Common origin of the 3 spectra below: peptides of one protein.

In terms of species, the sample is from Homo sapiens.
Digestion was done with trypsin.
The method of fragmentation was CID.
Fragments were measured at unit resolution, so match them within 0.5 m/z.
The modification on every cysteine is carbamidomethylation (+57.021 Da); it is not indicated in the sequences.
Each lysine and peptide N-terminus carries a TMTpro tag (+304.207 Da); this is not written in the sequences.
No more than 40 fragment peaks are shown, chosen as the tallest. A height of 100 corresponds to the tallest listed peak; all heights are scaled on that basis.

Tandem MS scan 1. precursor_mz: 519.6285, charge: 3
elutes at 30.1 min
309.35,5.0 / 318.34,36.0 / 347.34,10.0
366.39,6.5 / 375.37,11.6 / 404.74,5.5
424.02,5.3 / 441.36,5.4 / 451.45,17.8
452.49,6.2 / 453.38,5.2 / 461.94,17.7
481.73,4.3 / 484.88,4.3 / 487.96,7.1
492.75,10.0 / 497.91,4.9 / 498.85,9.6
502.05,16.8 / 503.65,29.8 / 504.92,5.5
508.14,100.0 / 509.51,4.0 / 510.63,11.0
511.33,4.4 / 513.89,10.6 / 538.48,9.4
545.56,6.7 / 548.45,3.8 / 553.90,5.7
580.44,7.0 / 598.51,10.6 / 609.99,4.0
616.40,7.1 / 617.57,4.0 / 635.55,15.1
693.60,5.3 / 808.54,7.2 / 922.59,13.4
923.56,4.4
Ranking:
1. M[Oxidation]QLDNPSK: confident
What each peak is: 318.34 is y3²⁺; 347.34 is b3²⁺; 375.37 is y4²⁺; 451.45 is y1; 461.94 is b5²⁺; 510.63 is b6²⁺; 513.89 is precursor-H2O³⁺; 538.48 is y2; 580.44 is b2; 635.55 is y3; 693.60 is b3; 808.54 is b4; 922.59 is b5; 923.56 is b5 isotope

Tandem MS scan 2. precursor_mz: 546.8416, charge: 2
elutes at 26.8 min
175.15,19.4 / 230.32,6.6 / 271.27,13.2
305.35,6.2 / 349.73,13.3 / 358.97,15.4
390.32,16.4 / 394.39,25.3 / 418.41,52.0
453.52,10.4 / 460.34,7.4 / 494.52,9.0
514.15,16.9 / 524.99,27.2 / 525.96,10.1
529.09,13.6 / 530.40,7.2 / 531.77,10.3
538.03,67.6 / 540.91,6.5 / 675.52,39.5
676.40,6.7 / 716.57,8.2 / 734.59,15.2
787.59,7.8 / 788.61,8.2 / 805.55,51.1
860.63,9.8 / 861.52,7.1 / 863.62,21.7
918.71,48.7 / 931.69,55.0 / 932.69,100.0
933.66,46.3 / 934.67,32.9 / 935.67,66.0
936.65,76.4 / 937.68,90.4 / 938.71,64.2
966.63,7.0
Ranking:
1. IQSTALR: fairly confident
What each peak is: 175.15 is y1; 271.27 is y2-NH3; 390.32 is a1; 418.41 is b1; 460.34 is y4; 530.40 is y5-NH3; 538.03 is precursor-H2O²⁺; 675.52 is y6; 676.40 is y6 isotope; 716.57 is b4-H2O; 734.59 is b4; 787.59 is b5-H2O; 788.61 is b5-NH3; 805.55 is b5; 918.71 is b6

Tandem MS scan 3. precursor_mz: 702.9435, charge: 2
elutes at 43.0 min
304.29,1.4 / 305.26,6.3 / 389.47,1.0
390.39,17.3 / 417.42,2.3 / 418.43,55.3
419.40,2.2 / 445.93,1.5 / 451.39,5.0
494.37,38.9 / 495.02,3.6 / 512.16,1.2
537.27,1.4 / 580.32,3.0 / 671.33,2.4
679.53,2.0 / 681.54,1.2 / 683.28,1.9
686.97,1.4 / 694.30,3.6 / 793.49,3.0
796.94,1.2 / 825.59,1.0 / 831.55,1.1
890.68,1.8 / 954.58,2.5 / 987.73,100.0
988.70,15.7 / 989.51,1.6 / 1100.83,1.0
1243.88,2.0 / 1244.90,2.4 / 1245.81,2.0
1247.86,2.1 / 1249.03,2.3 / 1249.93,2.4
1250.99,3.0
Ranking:
1. IPPNVEK: confident
What each peak is: 390.39 is a1; 418.43 is b1; 419.40 is b1 isotope; 451.39 is y1; 494.37 is y6²⁺; 580.32 is y2; 679.53 is y3; 793.49 is y4; 825.59 is b5; 954.58 is b6; 987.73 is y6; 988.70 is y6 isotope

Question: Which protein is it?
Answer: Acetyl-CoA carboxylase 1 (ACACA, Q13085).